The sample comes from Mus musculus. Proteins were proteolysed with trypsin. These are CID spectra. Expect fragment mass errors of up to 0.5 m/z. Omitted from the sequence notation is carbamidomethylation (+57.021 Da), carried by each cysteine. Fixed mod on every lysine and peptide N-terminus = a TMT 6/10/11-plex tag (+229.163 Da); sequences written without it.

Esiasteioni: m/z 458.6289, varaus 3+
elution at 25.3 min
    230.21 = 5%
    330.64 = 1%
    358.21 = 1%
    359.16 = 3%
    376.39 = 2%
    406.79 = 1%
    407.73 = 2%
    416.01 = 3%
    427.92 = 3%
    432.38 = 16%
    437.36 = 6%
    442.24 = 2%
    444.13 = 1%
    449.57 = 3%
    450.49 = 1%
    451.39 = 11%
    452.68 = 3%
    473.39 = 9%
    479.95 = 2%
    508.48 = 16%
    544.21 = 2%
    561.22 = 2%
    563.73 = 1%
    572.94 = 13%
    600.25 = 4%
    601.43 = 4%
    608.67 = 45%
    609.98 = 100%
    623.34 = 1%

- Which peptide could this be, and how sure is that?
  EGGAKPK
Conf.: 0.99

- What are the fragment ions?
  508.48 is y6^2+; 451.39 is b5^2+ or y4^2+; 473.39 is y2 or b3; 452.68 is precursor-H2O^3+